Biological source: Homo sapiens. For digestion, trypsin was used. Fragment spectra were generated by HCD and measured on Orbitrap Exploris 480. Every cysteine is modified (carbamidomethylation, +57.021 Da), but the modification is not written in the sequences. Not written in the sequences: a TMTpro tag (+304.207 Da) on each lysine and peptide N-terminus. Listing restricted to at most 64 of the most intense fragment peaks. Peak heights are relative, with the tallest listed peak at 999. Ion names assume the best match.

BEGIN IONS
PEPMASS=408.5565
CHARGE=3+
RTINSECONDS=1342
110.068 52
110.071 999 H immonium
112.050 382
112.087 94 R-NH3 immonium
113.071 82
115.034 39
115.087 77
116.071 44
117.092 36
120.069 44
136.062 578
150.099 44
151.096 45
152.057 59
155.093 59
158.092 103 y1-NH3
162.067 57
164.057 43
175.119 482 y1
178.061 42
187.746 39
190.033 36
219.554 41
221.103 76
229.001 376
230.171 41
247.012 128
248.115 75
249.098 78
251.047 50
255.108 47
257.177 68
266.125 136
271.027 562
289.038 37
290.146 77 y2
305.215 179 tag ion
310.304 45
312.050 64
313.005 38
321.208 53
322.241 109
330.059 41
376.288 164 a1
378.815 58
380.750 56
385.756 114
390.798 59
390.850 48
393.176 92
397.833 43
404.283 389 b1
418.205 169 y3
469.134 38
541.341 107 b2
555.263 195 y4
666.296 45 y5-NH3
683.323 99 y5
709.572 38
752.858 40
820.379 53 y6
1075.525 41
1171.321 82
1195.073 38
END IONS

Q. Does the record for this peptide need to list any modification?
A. No, nothing to report.

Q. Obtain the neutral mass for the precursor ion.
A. 1222.648 Da, calculated as (m/z − 1.00728) × 3.

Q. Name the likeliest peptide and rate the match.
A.
#1 VHQHQDR | 0.99

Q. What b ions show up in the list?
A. b1 and b2.

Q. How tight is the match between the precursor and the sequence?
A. Error in ppm: -1.2 (calculated m/z 408.5570).

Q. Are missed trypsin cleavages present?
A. Missed cleavages: none.

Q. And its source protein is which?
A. Zinc finger protein 827 (ZNF827, Q17R98), residues 423 to 429.